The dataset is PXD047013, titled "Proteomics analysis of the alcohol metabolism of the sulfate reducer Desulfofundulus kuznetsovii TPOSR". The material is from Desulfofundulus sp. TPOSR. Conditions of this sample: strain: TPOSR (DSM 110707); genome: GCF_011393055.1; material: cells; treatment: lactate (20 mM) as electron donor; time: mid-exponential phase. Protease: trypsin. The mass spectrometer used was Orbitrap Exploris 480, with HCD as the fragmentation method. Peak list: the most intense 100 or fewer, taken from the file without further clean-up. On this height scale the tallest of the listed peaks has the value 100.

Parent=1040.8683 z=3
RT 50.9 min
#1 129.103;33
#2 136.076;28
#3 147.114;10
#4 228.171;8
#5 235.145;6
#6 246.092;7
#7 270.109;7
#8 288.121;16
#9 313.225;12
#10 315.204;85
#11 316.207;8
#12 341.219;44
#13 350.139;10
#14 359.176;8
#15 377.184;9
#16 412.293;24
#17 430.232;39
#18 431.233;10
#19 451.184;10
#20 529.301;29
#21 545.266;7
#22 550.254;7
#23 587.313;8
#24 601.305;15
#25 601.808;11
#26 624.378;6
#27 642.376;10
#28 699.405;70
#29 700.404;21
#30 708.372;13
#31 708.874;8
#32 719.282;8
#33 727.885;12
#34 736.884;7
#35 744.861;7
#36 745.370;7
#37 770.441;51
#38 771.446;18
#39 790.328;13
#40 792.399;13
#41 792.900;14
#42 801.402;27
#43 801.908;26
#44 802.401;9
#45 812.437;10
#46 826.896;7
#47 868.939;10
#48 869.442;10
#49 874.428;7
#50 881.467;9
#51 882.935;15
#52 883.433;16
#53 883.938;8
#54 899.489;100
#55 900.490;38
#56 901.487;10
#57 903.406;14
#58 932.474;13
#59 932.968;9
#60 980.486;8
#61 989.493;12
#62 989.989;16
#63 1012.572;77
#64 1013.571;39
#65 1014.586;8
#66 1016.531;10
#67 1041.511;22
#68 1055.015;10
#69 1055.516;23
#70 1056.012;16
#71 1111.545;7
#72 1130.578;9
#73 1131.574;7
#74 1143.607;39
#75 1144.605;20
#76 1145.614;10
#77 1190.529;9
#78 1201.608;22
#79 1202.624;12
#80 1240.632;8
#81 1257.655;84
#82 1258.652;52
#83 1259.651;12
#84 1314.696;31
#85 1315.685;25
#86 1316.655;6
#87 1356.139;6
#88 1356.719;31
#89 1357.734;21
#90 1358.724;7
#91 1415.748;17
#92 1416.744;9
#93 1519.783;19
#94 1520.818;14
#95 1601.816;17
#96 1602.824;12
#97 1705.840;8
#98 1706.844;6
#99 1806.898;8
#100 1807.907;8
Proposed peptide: VKALPDGMGFNALTGEYVNMIEAGIVDPAK (0.99)
Formula: C139H222N34O43S2 | Calculated mass: 3119.5671 Da | Intensity explained: 87% | Observed mass: 3119.583 Da | Residues whose order the peaks leave open: V1-K2, A3-L4, P5-D6, G7-M8, G9-F10, P28-A29
Ion assignments: 147.11 y1, 315.20 y3, 430.23 y4, 529.30 y5, 642.38 y6, 699.41 y7, 770.44 y8, 899.49 y9, 1012.57 y10, 1143.61 y11, 1257.66 y12, 1356.72 y13, 1519.78 y14, 1705.84 y16, 1806.90 y17, 228.17 b2, 412.29 b4, 624.38 b6, 812.44 b8, 1016.53 b10, 1130.58 b11, 1201.61 b12, 601.31 b12 2+, 1314.70 b13, 1415.75 b14, 708.37 b14 2+, 736.88 b15 2+, 1601.82 b16, 801.40 b16 2+, 882.94 b17 2+, 932.47 b18 2+, 989.49 b19 2+, 1055.02 b20 2+, 1111.55 b21 2+, 129.10 y1-H2O, 881.47 y9-H2O, 1240.63 y12-NH3, 727.89 b15-H2O 2+, 792.40 b16-H2O 2+, 874.43 b17-NH3 2+, 980.49 b19-H2O 2+, 246.09 internal NM, 270.11 internal PDG, 288.12 internal TGE, 313.23 internal KAL, 341.22 internal AGIV, 359.18 internal NMI, 377.18 internal YVN, 451.18 internal TGEY, 136.08 immonium Y, 316.21 y3 iso1, 431.23 y4 iso1, 601.81 b12 2+ iso1, 700.40 y7 iso1, 708.87 b14 2+ iso1, 771.45 y8 iso1, 792.90 b16-H2O 2+ iso1, 801.91 b16 2+ iso1, 883.43 b17 2+ iso1, 883.94 b17 2+ iso2, 900.49 y9 iso1, 901.49 y9 iso2, 932.97 b18 2+ iso1, 989.99 b19 2+ iso1, 1013.57 y10 iso1, 1055.52 b20 2+ iso1, 1056.01 b20 2+ iso2, 1131.57 b11 iso1, 1144.61 y11 iso1, 1145.61 y11 iso2, 1258.65 y12 iso1, 1259.65 y12 iso2, 1357.73 y13 iso1, 1416.74 b14 iso1, 1602.82 b16 iso1, 1706.84 y16 iso1, 1807.91 y17 iso1